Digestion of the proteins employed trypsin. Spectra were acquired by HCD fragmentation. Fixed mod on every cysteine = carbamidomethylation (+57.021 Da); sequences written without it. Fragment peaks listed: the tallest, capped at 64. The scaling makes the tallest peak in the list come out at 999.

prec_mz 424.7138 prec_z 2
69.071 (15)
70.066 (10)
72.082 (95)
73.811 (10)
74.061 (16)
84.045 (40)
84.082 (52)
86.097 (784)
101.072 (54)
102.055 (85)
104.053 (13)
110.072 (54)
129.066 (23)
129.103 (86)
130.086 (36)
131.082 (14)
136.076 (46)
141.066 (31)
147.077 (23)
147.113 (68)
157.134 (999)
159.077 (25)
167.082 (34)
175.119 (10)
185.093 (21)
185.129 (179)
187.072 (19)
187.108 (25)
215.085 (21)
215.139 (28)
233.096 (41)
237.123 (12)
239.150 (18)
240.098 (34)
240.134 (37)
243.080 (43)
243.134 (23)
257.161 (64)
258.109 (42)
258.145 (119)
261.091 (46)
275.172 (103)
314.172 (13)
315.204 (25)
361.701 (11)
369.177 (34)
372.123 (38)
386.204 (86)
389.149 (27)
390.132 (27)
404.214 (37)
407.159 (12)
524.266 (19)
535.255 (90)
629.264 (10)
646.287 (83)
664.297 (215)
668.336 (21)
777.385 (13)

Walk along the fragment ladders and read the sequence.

The 2+ precursor at m/z 424.7138 corresponds to a neutral mass of 847.413 Da.

y ions: C-terminus first, starting mass water plus a proton (19.018):
y1 147.113: +128.095 = K
y2 275.172: +128.059 = Q
y3 404.214: +129.042 = E
y4 535.255: +131.041 = M
y5 664.297: +129.042 = E
y6 777.385: +113.088 = L/I
What is left from the last y ion to MH+: 71.04 = A

We read the b series from the N-terminus, starting from a proton (1.007):
b2 185.129: +184.122 = maybe A + L/I; order not shown
b3 314.172: +129.043 = E

With a calculated mass of 847.411 Da, AIEMEQK is the matched peptide. Note that the steps do not separate L from I.

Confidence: firm
Peak annotations: {"157.134": "a2", "86.097": "Imm-L/I", "664.297": "y5", "185.129": "b2", "258.145": "y2-NH3", "275.172": "y2", "535.255": "y4", "129.103": "y1-H2O", "386.204": "y3-H2O", "102.055": "Imm-E", "646.287": "y5-H2O", "147.113": "y1", "257.161": "y2-H2O", "101.072": "Imm-Q", "84.082": "Imm-K-NH3", "261.091": "internal EM", "243.080": "internal EM-H2O", "258.109": "internal EQ", "233.096": "internal EM-CO", "84.045": "Imm-E-H2O", "372.123": "internal EME-H2O", "404.214": "y3", "130.086": "y1-NH3", "240.098": "internal EQ-H2O", "215.139": "internal IE-CO", "390.132": "internal EME", "389.149": "internal MEQ", "243.134": "internal IE", "314.172": "b3", "104.053": "Imm-M", "777.385": "y6"}